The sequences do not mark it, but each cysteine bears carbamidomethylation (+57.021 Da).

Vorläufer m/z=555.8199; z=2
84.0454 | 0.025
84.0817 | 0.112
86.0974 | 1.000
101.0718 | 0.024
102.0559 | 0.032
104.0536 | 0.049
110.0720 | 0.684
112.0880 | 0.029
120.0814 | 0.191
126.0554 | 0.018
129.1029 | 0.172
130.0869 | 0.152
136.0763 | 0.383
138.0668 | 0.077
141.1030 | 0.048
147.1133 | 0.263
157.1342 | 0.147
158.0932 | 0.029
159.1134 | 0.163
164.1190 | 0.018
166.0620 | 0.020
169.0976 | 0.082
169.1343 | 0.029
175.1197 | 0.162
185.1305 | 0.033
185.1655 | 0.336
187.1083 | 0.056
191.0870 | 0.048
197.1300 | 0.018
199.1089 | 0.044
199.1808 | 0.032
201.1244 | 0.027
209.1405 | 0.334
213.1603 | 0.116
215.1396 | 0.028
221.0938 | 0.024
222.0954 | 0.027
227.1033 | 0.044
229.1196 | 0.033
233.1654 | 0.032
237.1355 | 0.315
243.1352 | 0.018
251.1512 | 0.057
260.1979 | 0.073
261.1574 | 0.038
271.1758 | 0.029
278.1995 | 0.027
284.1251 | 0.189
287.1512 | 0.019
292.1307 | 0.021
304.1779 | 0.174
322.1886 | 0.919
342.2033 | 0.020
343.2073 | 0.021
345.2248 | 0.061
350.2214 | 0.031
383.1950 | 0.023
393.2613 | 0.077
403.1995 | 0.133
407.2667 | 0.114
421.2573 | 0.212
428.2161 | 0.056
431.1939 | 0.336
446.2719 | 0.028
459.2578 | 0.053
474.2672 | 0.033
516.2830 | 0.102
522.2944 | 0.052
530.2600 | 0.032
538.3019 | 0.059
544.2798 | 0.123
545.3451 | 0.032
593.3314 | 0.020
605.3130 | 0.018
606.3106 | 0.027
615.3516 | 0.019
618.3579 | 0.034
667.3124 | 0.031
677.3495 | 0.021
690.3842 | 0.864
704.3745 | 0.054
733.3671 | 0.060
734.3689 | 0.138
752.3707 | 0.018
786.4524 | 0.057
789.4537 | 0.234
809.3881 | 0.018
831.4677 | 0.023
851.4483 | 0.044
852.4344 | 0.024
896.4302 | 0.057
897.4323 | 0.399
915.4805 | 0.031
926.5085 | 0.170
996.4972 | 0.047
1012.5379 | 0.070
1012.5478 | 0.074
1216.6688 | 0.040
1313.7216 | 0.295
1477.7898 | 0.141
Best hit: ALHVPADFIK
Posterior probability: 99%
Other possibilities: nothing close
Mods: none
Chemical formula: C53H83N13O13
Theoretical neutral mass: 1109.6233 Da
Precursor error: +1.7 ppm
Share of listed intensity explained: 63%
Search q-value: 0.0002
Organism: Streptomyces rimosus
Identified fragments:
- 86.0974: Imm-L/I
- 322.1886: b3
- 690.3842: y6
- 110.0720: Imm-H
- 431.1939: internal-PADF
- 209.1405: internal-HV-CO
- 237.1355: internal-HV
- 147.1133: y1
- 789.4537: y7
- 421.2573: b4
- 120.0814: Imm-F
- 284.1251: internal-PAD
- 304.1779: b3-H2O
- 129.1029: y1-H2O
- 926.5085: y8
- 130.0869: y1-NH3
- 157.1342: a2
- 544.2798: internal-PADFI
- 407.2667: y3
- 84.0817: Imm-K-NH3
- 169.0976: internal-PA
- 393.2613: a4
- 260.1979: y2
- 251.1512: internal-LH
- 704.3745: b7
- 522.2944: y4
- 141.1030: internal-PA-CO
- 851.4483: b8
- 185.1305: b2
- 350.2214: internal-LHV
- 169.1343: internal-VP-CO
- 383.1950: internal-VPAD
- 593.3314: y5
- 197.1300: internal-VP

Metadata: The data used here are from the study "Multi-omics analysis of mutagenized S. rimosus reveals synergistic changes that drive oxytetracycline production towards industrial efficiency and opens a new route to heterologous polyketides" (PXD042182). Sample: Streptomyces rimosus subsp. rimosus. Sample conditions: material: cells. Protease used: trypsin. Spectra were acquired on Q Exactive HF. These are deconvoluted peaks, so an ion of higher charge, the precursor included, can appear at its 1+ m/z.